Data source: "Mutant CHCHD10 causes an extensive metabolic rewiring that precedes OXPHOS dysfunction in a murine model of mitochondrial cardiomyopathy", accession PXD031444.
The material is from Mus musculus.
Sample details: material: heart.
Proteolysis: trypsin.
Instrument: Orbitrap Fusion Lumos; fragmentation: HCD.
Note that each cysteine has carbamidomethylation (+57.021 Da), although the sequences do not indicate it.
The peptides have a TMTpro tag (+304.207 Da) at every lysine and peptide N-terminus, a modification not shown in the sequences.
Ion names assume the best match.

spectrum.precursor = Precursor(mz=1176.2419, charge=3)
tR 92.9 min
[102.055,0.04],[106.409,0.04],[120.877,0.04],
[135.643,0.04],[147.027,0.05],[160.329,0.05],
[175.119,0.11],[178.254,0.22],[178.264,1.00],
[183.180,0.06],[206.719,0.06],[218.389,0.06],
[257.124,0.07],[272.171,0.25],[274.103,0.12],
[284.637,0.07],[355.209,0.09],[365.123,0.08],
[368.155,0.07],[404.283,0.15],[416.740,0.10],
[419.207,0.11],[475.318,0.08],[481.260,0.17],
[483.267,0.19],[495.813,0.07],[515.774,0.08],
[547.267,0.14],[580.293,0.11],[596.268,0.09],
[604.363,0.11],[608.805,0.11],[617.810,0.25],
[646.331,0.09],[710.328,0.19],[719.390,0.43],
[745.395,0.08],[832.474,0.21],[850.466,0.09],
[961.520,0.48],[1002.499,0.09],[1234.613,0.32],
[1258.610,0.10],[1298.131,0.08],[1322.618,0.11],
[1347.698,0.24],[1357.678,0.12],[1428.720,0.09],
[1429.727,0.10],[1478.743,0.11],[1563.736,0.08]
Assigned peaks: imm. E 102.055, y1 175.119, internal-QQ 257.124, y2 272.171, internal-SEG 274.103, y3-CH4SO 355.209, b1 404.283, y3 419.207, b2 475.318, y5-CH4SO 483.267, y5 547.267, b3 604.363, y6-CH4SO 646.331, y6 710.328, b4 719.390, y7-CH4SO 745.395, b5 832.474, b6 961.520, y9-CH4SO 1002.499, b9 1234.613, y11-CH4SO 1258.610, y11 1322.618, b10 1347.698, y12-CH4SO 1357.678, y13-CH4SO 1428.720, y13-CH4SO M+1 1429.727, b11 1478.743
Sequences that fit:
1) VAEDLESEGLMAEEVQAVQQQEVYGAM(+15.99)PR (prob. 99%)
Formula: C143[13C]7H241N37[15N]2O54S2; Theoretical neutral mass: 3525.6928 Da; Explained intensity: 58%; Bonds covered: 15 of 28; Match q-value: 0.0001; Species: Mus musculus